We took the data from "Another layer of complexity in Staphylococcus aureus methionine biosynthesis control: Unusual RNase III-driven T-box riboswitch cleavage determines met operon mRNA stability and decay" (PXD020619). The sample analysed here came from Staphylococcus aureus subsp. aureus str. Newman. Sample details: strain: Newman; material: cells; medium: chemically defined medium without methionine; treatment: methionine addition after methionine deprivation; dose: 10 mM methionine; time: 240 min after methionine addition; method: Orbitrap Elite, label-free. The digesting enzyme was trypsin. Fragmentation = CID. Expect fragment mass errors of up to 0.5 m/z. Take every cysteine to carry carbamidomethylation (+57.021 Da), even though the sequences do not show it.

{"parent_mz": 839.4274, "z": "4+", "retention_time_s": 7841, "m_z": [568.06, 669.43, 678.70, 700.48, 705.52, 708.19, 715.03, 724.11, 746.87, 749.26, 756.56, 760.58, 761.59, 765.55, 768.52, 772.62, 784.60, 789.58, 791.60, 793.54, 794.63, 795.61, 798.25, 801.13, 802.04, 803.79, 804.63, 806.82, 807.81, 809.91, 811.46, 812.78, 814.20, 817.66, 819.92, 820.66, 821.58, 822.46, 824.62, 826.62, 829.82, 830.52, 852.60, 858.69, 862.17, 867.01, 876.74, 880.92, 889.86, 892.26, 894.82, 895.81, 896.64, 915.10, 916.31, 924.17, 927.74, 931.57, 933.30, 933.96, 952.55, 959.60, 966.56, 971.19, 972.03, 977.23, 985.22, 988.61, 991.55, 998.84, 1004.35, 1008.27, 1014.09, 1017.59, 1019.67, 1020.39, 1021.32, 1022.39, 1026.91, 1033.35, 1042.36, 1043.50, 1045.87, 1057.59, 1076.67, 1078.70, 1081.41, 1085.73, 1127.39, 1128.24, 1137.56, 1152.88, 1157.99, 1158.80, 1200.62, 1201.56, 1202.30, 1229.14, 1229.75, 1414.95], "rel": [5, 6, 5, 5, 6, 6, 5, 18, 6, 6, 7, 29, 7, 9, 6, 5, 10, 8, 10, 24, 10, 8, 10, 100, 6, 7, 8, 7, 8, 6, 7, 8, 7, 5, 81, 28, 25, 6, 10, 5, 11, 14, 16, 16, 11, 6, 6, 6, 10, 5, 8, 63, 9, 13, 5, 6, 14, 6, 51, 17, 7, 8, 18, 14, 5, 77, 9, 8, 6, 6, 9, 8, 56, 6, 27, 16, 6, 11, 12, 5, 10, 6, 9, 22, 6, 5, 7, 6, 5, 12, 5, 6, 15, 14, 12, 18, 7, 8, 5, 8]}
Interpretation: LAIQMIENNLTHFIGSDAHN[Deamidated]TEIRPFLMK (0.45) / LAIQMIEN[Deamidated]NLTHFIGSDAHNTEIRPFLMK (0.10) / LAIQMIENN[Deamidated]LTHFIGSDAHNTEIRPFLMK (0.10) / LAIQ[Deamidated]MIENNLTHFIGSDAHNTEIRPFLMK (0.05) / something else (0.30)
These differ only in where the modification sits.
Precursor neutral mass: 3353.680 Da
Fragment annotation (top candidate):
y6	791.60
b14(2+)	819.92
y14(2+)	830.52
y23(3+)	895.81
y25(3+)	977.23
b18(2+)	985.22
y18(2+) or y27(3+)	1057.59